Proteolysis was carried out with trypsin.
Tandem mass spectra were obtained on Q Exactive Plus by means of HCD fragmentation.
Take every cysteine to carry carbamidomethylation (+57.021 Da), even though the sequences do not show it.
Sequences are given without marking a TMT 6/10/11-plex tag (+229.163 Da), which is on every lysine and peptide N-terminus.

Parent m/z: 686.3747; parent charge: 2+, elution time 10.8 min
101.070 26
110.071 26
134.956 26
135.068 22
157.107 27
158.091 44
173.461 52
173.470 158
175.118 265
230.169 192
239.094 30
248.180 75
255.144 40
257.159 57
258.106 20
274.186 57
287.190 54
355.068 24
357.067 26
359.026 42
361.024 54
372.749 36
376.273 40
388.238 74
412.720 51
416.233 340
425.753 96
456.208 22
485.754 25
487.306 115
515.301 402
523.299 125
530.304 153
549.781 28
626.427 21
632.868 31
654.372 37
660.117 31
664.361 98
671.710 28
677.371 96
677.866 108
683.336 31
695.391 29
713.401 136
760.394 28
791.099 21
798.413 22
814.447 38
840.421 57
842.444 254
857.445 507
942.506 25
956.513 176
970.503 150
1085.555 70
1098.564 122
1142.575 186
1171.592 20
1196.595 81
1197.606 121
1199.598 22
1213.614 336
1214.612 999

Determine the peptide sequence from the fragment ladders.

With a charge of 2+, the precursor at m/z 686.3747 amounts to 1370.735 Da as a neutral molecule.

Series: y; read from: C-terminus; start: water plus a proton (19.018):
y1 175.118: +156.100 = R
y2 274.186: +99.068 = V
y4 530.304: +256.118 = a mass that would fit Q + Q
y6 760.394: +230.090 = tentatively E + T, or M + V, order unknown
y7 857.445: +97.051 = P
y8 956.513: +99.068 = V
y9 1085.555: +129.042 = E
From the final y ion to the whole peptide (MH+): 286.19 = G with the terminal +229.16

b ladder from the N-terminus, baseline proton = 1.007:
b1 287.190: +286.183 = G with the terminal +229.16
b2 416.233: +129.043 = E
b3 515.301: +99.068 = V
b5 713.401: +198.100 = tentatively P + T, order unknown
b6 842.444: +129.043 = E
b7 970.503: +128.059 = Q
b8 1098.564: +128.061 = Q
From the end of the b ladder to the whole peptide (MH+, less water): 255.17 = tentatively R + V, order unknown

Between the cleavages of b 713.401 and y 760.394, by the precursor mass: 101.05 = T

The peptide in the match is GEVPTEQQVR, at 1370.736 Da by calculation.

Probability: 99%
Matched peaks: 101.07 is imm Q, 157.11 is y1-H2O, 158.09 is y1-NH3, 175.12 is y1, 230.17 is tag ion, 257.16 is y2-NH3, 258.11 is int(EQ), 274.19 is y2, 287.19 is b1, 388.24 is a2, 416.23 is b2, 456.21 is int(PTEQ), 487.31 is a3, 515.30 is b3, 530.30 is y4, 677.37 is precursor-H2O++, 677.87 is precursor-NH3++, 683.34 is int(PTEQQV), 695.39 is b5-H2O, 713.40 is b5, 760.39 is y6, 814.45 is a6, 840.42 is y7-NH3, 842.44 is b6, 857.45 is y7, 942.51 is a7, 956.51 is y8, 970.50 is b7, 1085.56 is y9, 1098.56 is b8